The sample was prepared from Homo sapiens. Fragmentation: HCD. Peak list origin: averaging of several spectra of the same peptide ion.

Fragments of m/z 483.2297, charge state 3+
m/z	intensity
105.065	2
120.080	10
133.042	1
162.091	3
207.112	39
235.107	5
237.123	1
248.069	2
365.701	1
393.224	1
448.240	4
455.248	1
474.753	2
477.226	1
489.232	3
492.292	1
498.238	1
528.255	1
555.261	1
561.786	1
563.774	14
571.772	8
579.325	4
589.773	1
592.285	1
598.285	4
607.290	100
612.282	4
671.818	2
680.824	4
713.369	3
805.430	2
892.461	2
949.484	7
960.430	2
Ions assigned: {"120.080": "Imm-F", "133.042": "Imm-C(cam)", "207.112": "a2", "235.107": "b2", "237.123": "y2", "248.069": "SC[Carbamidomethyl] internal", "393.224": "y3", "455.248": "y8++", "474.753": "y9-H2O++", "477.226": "p-H2O+++", "492.292": "y4", "555.261": "y10-NH3++", "563.774": "y10++", "579.325": "y5", "598.285": "y11-H2O++", "607.290": "y11++", "671.818": "y12-H2O++", "680.824": "y12++", "805.430": "y7-NH3", "892.461": "y8-NH3", "949.484": "y9-NH3"}
Candidates, best first:
1. SFSC[Carbamidomethyl]GSSRSVRFA (confident, 99%)
Modifications: carbamidomethylation on C4 | Molecular formula: C60H94N20O20S | Calculated monoisotopic mass: 1446.6674 Da | Explained intensity: 85% | Source protein: Keratin, type II cuticular Hb5 (KRT85, P78386) | Organism: Homo sapiens | Residues the ladder does not order: C4-G5, S6-R8, F12-A13